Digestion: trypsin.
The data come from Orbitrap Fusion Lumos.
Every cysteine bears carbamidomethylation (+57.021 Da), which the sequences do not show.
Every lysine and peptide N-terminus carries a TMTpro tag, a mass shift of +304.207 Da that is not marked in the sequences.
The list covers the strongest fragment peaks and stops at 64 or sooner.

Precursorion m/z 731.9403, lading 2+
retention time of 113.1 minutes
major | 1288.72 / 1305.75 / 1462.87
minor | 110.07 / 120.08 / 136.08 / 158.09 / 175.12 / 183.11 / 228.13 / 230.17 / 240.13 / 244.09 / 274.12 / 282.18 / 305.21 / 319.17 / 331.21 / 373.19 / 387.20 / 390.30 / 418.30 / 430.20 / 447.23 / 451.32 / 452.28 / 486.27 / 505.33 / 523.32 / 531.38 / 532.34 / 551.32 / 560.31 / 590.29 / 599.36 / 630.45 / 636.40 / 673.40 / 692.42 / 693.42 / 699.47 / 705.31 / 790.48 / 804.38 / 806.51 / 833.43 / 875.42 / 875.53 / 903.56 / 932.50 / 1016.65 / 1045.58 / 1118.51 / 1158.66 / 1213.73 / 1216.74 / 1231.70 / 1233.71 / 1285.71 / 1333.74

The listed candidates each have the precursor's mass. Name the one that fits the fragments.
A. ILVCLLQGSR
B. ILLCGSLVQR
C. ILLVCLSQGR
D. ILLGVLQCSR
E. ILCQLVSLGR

Choose A, ILVCLLQGSR. b and y ions that find a matching peak: 14 for A, 5 for B, 9 for C, 5 for D and 5 for E.

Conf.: 99%
Ion assignments: 175.12 = y1 +R, 319.17 = y3 +GS, 447.23 = y4 +Q, 560.31 = y5 +L, 673.40 = y6 +L, 833.43 = y7 +C, 932.50 = y8 +V, 1045.58 = y9 +L, 418.30 = b1 +I, 531.38 = b2 +L, 630.45 = b3 +V, 790.48 = b4 +C, 903.56 = b5 +L, 1016.65 = b6 +L, 158.09 = y1-NH3, 430.20 = y4-NH3, 390.30 = a1, 1462.87 = precursor, 373.19 = int. LVC, 387.20 = int. CLL, 486.27 = int. LVCL, 305.21 = intact tag
Probably mixed in: FALGISAINEAVDSGDVGR, charge 3, m/z 732.39; its peaks: 331.21 = y3, 523.32 = b2, 590.29 = y6, 636.40 = b3, 693.42 = b4, 705.31 = y7, 804.38 = y8, 806.51 = b5, 875.42 = y9, 1118.51 = y11